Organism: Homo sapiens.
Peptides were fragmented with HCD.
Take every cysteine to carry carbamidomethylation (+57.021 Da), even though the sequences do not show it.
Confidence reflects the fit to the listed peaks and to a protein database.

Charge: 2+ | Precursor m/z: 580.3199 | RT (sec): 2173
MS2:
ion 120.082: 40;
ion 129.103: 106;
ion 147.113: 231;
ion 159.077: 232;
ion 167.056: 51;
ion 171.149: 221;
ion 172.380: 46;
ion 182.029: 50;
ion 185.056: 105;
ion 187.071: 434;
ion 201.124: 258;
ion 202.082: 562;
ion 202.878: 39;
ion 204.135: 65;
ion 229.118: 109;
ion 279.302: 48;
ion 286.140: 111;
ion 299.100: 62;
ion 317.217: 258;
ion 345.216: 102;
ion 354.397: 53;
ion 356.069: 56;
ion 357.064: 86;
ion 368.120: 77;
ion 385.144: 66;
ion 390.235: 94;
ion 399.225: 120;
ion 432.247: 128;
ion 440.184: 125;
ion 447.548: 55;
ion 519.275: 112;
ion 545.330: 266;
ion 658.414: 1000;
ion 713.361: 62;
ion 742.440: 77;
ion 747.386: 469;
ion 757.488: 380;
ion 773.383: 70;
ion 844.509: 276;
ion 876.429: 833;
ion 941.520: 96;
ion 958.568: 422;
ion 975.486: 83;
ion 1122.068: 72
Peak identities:
m/z 147.113: y1+
m/z 317.217: y3+
m/z 432.247: y4+
m/z 545.330: y5+
m/z 658.414: y6+
m/z 757.488: y7+
m/z 844.509: y8+
m/z 958.568: y9+
m/z 202.082: b2+
m/z 129.103: y1-H2O+
m/z 941.520: y9-NH3+
m/z 185.056: b2-NH3+
m/z 299.100: b3-NH3+
m/z 385.144: b4-H2O+
m/z 201.124: internal LD-CO
m/z 229.118: internal LD
m/z 286.140: internal LDG
m/z 399.225: internal ILDG
Peptide matches: {"SNNSVILDGLK": "99%"}
Theoretical neutral mass: 1158.6245 Da
Error: +0.7 ppm
Explained intensity: 55%
Bond coverage: 8 of 10
Protein: Storkhead-box protein 1 (STOX1, Q6ZVD7)
Protein positions: 947-957
Protein's organism: Homo sapiens
Residues whose order the peaks leave open: S1-N2, G9-L10